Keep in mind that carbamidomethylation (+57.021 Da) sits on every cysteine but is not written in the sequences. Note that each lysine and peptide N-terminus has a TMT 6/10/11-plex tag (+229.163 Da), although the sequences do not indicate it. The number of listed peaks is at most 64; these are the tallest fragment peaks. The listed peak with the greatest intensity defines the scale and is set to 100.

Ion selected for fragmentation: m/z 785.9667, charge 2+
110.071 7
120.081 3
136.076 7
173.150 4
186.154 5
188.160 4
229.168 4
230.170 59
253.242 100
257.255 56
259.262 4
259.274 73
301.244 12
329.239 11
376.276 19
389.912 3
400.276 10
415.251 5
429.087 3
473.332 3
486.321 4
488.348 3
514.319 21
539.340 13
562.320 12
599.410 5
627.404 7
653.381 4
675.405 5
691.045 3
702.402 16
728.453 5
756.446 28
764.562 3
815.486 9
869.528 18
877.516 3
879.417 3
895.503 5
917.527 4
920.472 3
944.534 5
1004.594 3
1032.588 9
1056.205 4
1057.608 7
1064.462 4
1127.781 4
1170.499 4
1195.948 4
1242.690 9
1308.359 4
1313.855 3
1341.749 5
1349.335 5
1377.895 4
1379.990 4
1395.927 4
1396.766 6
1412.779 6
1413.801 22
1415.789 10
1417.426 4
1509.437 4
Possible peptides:
1) VANIELYYK, probability 99%
Mods: only the fixed ones
Elemental formula: C69[13C]8H121N13[15N]2O19
Explained intensity: 40%
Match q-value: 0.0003
Organism: Mytilus galloprovincialis
Order taken from the database: none
Peak assignments: y1 at 376.276; y2 at 539.340; y3 at 702.402; y4 at 815.486; y5 at 944.534; y6 at 1057.608; y8 at 1242.690; b1 at 329.239; b2 at 400.276; b3 at 514.319; b4 at 627.404; b5 at 756.446; b6 at 869.528; b7 at 1032.588; a1 at 301.244; a3 at 486.321; a4 at 599.410; a5 at 728.453; a7 at 1004.594; immonium Y at 136.076; cleaved tag at 230.170

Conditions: Sample species: Mytilus galloprovincialis. Sample details: run type: fraction series; material: gills; mixed conditions: control, solvent control (acetone) and TDCPP 10 µg/L at 7 and 28 days; extract: high pH reversed-phase peptide fraction; fraction: fraction 6. Proteins were digested with trypsin. Spectra were acquired on LTQ Orbitrap Elite.